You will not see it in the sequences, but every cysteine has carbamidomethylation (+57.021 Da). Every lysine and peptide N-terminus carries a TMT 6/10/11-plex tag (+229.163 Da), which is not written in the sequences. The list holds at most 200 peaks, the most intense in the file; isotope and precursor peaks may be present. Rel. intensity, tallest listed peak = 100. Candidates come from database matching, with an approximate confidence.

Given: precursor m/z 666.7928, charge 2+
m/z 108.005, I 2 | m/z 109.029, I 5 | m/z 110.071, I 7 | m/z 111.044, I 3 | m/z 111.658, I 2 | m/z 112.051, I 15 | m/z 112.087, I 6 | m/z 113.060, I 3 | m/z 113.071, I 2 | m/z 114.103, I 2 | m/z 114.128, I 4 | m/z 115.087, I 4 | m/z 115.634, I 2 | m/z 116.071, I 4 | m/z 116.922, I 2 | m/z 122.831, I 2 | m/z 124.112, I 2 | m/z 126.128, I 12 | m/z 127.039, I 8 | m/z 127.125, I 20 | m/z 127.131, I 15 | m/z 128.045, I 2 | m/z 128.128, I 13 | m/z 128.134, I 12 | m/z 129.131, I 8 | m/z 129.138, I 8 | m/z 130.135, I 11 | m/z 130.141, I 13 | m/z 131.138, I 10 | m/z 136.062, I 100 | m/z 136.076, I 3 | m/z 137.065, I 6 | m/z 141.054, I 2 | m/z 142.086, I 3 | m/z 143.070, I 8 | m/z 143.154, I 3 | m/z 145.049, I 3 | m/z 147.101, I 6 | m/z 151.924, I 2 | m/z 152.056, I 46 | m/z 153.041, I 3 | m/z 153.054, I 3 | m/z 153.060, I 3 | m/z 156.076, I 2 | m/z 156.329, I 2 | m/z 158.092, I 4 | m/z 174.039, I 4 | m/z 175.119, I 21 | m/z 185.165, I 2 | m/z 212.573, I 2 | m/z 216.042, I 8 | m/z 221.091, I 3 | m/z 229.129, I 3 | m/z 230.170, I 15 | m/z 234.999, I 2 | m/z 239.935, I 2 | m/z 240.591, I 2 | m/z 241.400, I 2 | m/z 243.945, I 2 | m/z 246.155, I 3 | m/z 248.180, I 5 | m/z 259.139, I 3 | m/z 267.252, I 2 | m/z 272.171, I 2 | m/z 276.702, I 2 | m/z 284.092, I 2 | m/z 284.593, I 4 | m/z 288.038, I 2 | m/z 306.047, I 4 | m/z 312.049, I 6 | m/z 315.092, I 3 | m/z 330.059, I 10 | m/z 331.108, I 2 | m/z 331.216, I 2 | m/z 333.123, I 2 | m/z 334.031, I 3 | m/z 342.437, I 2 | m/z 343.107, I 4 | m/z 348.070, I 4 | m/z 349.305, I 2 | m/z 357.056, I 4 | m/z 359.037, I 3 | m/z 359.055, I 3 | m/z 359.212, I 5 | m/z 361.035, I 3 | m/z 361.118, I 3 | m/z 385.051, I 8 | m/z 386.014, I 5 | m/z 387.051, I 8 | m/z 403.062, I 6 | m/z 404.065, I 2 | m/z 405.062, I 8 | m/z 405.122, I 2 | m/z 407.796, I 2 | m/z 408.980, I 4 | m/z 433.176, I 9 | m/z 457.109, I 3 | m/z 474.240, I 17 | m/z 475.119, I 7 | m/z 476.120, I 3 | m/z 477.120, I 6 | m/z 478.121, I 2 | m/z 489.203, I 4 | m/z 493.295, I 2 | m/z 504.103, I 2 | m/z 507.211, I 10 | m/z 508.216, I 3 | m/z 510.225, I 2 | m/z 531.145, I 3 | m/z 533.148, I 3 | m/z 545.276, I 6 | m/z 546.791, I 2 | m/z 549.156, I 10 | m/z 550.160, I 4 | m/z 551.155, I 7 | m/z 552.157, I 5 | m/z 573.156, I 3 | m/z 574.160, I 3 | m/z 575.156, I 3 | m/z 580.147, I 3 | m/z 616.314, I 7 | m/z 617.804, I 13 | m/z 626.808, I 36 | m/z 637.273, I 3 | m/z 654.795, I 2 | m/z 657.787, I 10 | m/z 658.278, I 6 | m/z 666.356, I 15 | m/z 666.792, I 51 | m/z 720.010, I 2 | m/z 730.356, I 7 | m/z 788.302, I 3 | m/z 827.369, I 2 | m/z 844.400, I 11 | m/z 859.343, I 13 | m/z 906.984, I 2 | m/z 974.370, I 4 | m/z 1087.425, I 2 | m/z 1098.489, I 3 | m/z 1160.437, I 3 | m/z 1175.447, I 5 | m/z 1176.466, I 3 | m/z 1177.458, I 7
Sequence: EDAANNY[Phospho]AR [high]
PTMs: phosphorylation on Y7 | Molecular formula: C49[13C]4H83N15[15N]O22P | Theoretical neutral mass: 1331.5710 Da | Error: +0.0 ppm | Explained intensity: 37% | Bonds covered: 8 of 8
Fragment annotation: y1 = 175.119; y2 = 246.155; y6 = 788.302; y7 = 859.343; y8 = 974.370; b1 = 359.212; b2 = 474.240; b3 = 545.276; b4 = 616.314; b5 = 730.356; b6 = 844.400; b7 = 1087.425; y1-NH3 = 158.092; y2-NH3 = 229.129; b6-NH3 = 827.369; a1 = 331.216; parent-H3PO4^2+ = 617.804; parent-H2O^2+ = 657.787; parent-NH3^2+ = 658.278; parent^2+ = 666.792; imm(R-NH3) = 112.087; imm(Y) = 136.076; imm(Y(ph)) = 216.042; whole tag = 230.170; tag reporter = 126.128; tag reporter = 127.125; tag reporter = 127.131; tag reporter = 128.128; tag reporter = 128.134; tag reporter = 129.131; tag reporter = 129.138; tag reporter = 130.135; tag reporter = 130.141; tag reporter = 131.138

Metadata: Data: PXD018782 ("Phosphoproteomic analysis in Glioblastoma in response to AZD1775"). Material from Homo sapiens was analysed. Recorded for this sample: strain: patient-derived xenograft line GBM84; material: glioblastoma xenograft tumour tissue; health: glioblastoma; method: TMT10plex labelling. Digest: trypsin. Fragmentation mode: HCD.